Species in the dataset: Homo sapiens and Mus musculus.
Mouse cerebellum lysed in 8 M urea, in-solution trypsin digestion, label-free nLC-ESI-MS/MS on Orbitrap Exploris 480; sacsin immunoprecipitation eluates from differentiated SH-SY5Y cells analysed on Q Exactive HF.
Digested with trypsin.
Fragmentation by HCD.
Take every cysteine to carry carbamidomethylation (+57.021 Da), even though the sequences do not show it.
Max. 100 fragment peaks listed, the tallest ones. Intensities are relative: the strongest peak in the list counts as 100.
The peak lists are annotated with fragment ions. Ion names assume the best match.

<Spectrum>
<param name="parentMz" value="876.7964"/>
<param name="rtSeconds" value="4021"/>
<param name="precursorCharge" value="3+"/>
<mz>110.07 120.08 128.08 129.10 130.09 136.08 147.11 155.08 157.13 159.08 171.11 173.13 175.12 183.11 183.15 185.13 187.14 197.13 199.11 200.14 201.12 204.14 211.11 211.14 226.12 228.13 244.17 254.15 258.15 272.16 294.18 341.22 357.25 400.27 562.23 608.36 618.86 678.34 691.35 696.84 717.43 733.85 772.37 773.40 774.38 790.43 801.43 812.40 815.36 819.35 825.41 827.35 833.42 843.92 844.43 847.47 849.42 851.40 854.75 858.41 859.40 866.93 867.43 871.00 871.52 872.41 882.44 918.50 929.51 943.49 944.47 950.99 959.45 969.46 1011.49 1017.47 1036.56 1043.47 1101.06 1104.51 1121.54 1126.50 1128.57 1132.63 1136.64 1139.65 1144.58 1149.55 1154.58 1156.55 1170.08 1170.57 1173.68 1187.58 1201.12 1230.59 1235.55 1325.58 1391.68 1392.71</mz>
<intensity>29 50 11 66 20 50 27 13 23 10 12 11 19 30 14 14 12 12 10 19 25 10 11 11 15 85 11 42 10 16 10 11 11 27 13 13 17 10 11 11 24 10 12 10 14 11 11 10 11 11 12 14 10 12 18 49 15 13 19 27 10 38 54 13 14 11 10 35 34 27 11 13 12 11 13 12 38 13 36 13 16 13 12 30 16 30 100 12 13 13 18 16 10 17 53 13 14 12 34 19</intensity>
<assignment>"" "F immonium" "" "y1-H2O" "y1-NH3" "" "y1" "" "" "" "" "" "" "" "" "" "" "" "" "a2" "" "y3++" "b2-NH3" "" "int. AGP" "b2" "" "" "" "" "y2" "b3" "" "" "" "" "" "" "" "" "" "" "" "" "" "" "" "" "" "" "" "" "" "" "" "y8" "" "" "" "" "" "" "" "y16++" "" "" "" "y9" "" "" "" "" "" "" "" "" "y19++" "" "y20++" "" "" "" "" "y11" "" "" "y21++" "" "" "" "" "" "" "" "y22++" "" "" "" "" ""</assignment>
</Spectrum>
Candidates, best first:
#1 INISEGNCPERIITLAGPTNAIFK (0.90)
Mods: only the fixed ones | Mass error: -2.6 ppm | Cleavages seen: 11 of 23 | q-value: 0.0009 | Order not fixed by the main ion series: I1-N2, G6-C8, P9-I13, T14-L15, G17-A21